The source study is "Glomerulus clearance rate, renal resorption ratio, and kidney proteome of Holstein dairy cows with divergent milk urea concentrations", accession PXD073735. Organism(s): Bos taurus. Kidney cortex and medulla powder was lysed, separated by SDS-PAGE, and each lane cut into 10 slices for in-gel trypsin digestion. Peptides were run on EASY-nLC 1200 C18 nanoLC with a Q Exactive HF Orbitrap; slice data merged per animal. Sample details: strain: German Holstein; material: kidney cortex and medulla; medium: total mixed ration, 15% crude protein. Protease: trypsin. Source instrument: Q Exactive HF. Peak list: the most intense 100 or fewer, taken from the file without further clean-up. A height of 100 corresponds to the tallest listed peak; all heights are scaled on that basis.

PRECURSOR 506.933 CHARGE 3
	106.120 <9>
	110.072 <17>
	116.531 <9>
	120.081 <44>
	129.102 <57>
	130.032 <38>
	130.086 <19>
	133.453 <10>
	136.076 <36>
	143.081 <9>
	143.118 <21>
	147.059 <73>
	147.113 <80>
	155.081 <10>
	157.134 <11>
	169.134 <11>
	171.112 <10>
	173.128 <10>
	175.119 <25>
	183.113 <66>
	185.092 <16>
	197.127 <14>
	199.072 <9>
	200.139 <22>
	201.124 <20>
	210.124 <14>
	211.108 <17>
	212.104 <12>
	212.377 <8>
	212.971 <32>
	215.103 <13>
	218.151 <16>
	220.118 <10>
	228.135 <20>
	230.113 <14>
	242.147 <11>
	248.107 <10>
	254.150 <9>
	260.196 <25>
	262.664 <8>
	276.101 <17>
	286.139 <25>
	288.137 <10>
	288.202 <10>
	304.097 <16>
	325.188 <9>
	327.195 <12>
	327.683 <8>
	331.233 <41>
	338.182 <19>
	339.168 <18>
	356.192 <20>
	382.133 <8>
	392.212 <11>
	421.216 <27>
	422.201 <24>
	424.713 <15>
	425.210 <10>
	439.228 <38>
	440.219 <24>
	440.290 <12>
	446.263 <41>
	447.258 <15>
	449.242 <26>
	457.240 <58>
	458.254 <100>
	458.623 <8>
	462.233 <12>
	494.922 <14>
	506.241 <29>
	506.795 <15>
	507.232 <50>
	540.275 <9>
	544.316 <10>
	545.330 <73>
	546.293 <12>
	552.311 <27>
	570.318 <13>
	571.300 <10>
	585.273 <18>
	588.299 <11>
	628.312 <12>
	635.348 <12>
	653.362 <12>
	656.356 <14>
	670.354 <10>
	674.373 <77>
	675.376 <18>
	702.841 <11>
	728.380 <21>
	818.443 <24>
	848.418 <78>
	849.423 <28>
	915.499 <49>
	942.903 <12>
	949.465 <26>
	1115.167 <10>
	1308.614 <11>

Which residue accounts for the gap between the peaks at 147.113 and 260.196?
With a residue mass of 113.084, leucine or isoleucine (L/I) matches the gap of 113.083.

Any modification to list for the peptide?
Yes, report propionamide on C7.

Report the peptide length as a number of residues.
Length: 13 residues.

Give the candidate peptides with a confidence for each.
{"QVQTLTC(+71.04)EVDALK": "99%"}

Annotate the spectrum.
147.113 = y1; 848.418 = y7; 674.373 = y6; 545.330 = y5; 457.240 = b4; 129.102 = y1-H2O; 331.233 = y3; 446.263 = y4; 439.228 = b4-H2O; 849.423 = y7 iso1; 552.311 = b5-H2O; 949.465 = y8; 260.196 = y2; 286.139 = internal-VDA; 440.219 = b4-NH3; 200.139 = a2; 356.192 = b3; 228.135 = b2; 130.086 = y1-NH3; 338.182 = b3-H2O; 339.168 = b3-NH3; 675.376 = y6 iso1; 211.108 = b2-NH3; 424.713 = y7++; 656.356 = y6-H2O; 210.124 = b2-H2O; 570.318 = b5; 653.362 = b6-H2O

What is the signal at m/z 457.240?
The ion at m/z 457.240 is b4, corresponding to the first 4 residues (QVQT), charge 1+.